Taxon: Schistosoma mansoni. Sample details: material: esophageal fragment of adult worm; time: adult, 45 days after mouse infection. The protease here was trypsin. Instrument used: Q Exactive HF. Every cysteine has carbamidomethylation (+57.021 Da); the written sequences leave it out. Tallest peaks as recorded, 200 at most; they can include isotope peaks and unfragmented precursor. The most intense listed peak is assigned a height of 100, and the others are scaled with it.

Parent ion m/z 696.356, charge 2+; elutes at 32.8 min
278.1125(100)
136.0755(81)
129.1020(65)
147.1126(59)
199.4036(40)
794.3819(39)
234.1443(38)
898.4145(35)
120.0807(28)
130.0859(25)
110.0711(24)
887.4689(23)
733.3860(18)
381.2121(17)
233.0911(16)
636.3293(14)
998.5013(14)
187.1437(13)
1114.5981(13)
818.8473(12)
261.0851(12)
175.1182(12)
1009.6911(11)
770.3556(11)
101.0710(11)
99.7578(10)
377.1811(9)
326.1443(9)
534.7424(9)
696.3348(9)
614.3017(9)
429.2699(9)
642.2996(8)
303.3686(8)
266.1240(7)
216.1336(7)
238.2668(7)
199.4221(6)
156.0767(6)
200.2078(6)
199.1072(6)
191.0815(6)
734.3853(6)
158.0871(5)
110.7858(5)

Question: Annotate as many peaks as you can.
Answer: imm(Q) (101.0710) | imm(H) (110.0711) | imm(F) (120.0807) | y1-H2O (129.1020) | y1-NH3 (130.0859) | imm(Y) (136.0755) | y1 (147.1126) | y2-H2O (216.1336) | y2 (234.1443) | b2-NH3 (261.0851) | internal QH (266.1240) | b2 (278.1125) | b3 (377.1811) | y3 (381.2121) | b10-H2O^2+ (614.3017) | b5 (642.2996) | y6-NH3 (733.3860) | y6-NH3 isotope (734.3853) | b6 (770.3556) | y7 (887.4689) | b7 (898.4145) | y8-NH3 (998.5013) | y9 (1114.5981)

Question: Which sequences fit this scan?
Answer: YNVQHQQIFSK
ID confidence: confident
Competing matches: -

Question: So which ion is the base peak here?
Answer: The ion at m/z 278.1125 is b2, corresponding to the first 2 residues (YN), charge 1+.